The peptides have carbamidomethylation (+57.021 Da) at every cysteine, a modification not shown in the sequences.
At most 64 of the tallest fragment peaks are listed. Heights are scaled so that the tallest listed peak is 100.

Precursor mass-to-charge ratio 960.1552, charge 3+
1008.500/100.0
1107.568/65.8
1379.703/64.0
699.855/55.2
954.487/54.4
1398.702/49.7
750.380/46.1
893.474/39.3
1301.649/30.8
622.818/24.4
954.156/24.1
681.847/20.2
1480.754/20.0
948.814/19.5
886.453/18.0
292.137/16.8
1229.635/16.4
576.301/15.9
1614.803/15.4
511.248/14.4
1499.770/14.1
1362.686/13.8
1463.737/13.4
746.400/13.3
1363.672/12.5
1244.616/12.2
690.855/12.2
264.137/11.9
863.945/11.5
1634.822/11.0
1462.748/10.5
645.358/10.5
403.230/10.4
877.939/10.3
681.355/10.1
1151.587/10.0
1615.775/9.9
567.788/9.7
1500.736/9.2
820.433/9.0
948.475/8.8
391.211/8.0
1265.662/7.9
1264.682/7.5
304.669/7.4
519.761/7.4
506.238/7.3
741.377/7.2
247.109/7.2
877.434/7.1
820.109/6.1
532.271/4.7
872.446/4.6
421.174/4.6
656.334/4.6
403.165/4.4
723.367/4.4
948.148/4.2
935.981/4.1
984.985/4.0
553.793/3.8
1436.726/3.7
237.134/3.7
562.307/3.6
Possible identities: {"QYEPHRINIIDTPGHVDFTIEVER": "99%"}
Formula: C128H196N36O40 | Precursor error: +1.0 ppm | Bonds covered: 15 of 23
Explained peaks:
403.230: y3 +VER
532.271: y4 +E
645.358: y5 +I
746.400: y6 +T
893.474: y7 +F
1008.500: y8 +D
1107.568: y9 +V
1244.616: y10 +H
622.818: y10 2+
1301.649: y11 +G
1398.702: y12 +P
699.855: y12 2+
1499.770: y13 +T
750.380: y13 2+
1229.635: y21 2+
421.174: b3 +QYE
519.761: b8 2+
1151.587: b9 +I
576.301: b9 2+
1264.682: b10 +I
1379.703: b11 +D
1480.754: b12 +T
1634.822: b14 +PG
886.453: b15 2+ +H
935.981: b16 2+ +V
690.855: y12-H2O 2+
741.377: y13-H2O 2+
403.165: b3-H2O
511.248: b8-NH3 2+
567.788: b9-NH3 2+
1362.686: b11-NH3
681.355: b11-H2O 2+
681.847: b11-NH3 2+
1462.748: b12-H2O
1463.737: b12-NH3
877.434: b15-H2O 2+
877.939: b15-NH3 2+
984.985: b17-NH3 2+
264.137: a2
954.156: precursor-H2O 3+
954.487: precursor-NH3 3+
237.134: internal HV
391.211: internal PGHV
506.238: internal PGHVD

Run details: For digestion, trypsin was used. Precursors were fragmented using HCD; instrument: Q Exactive.